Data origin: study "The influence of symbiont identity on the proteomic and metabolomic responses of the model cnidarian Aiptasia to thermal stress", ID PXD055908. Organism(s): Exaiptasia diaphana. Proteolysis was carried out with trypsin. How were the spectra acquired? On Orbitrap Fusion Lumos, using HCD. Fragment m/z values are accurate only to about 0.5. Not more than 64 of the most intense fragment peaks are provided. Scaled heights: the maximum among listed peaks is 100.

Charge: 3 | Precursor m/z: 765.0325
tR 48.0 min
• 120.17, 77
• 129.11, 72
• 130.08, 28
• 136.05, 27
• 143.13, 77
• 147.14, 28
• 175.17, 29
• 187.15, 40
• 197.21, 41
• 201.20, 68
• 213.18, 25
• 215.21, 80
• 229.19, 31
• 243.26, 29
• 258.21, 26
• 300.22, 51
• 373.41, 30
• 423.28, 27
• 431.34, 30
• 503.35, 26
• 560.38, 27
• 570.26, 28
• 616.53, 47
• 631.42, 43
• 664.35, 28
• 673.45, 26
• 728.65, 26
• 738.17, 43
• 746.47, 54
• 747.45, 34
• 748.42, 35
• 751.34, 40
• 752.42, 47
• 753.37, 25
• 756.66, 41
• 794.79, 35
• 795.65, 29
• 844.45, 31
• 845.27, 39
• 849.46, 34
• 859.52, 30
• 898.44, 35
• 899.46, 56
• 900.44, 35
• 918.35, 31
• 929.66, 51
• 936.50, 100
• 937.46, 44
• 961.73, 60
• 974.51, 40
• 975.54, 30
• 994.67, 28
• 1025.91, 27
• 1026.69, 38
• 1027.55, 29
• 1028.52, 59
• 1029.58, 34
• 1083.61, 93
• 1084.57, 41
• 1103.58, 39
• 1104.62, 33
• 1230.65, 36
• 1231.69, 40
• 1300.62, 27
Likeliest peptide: ELESM(ox)VDELKEDIDAEKGAR
Posterior probability: 99%
Formula: C94H157N25O39S
Monoisotopic mass: 2292.0791 Da
Error: -1.5 ppm
Matched intensity: 28%
Cleavages seen: 14 of 19
From protein: Uncharacterized protein (A0A913XA20)
Position in protein: 1111-1130
Species: Exaiptasia diaphana
Precursor neutral mass: 2292.076 Da
Order not shown by the fragments: E1-L2, D7-L9, K17-A19
Peak identities:
• 120.17, 77 <unknown>
• 129.11, 72 <unknown>
• 130.08, 28 <unknown>
• 136.05, 27 <unknown>
• 143.13, 77 <unknown>
• 147.14, 28 <unknown>
• 175.17, 29 <y1>
• 187.15, 40 <unknown>
• 197.21, 41 <unknown>
• 201.20, 68 <unknown>
• 213.18, 25 <unknown>
• 215.21, 80 <a2>
• 229.19, 31 <unknown>
• 243.26, 29 <b2>
• 258.21, 26 <unknown>
• 300.22, 51 <unknown>
• 373.41, 30 <unknown>
• 423.28, 27 <unknown>
• 431.34, 30 <y4>
• 503.35, 26 <unknown>
• 560.38, 27 <y5>
• 570.26, 28 <unknown>
• 616.53, 47 <y11²⁺>
• 631.42, 43 <y6>
• 664.35, 28 <unknown>
• 673.45, 26 <unknown>
• 728.65, 26 <unknown>
• 738.17, 43 <unknown>
• 746.47, 54 <y7>
• 747.45, 34 <unknown>
• 748.42, 35 <unknown>
• 751.34, 40 <unknown>
• 752.42, 47 <unknown>
• 753.37, 25 <unknown>
• 756.66, 41 <unknown>
• 794.79, 35 <y14²⁺>
• 795.65, 29 <unknown>
• 844.45, 31 <y15²⁺>
• 845.27, 39 <unknown>
• 849.46, 34 <unknown>
• 859.52, 30 <y8>
• 898.44, 35 <unknown>
• 899.46, 56 <unknown>
• 900.44, 35 <unknown>
• 918.35, 31 <y16²⁺>
• 929.66, 51 <unknown>
• 936.50, 100 <unknown>
• 937.46, 44 <unknown>
• 961.73, 60 <y17²⁺>
• 974.51, 40 <y9>
• 975.54, 30 <y9 iso1>
• 994.67, 28 <unknown>
• 1025.91, 27 <y18²⁺>
• 1026.69, 38 <unknown>
• 1027.55, 29 <unknown>
• 1028.52, 59 <unknown>
• 1029.58, 34 <unknown>
• 1083.61, 93 <unknown>
• 1084.57, 41 <unknown>
• 1103.58, 39 <y10>
• 1104.62, 33 <y10 iso1>
• 1230.65, 36 <unknown>
• 1231.69, 40 <y11>
• 1300.62, 27 <unknown>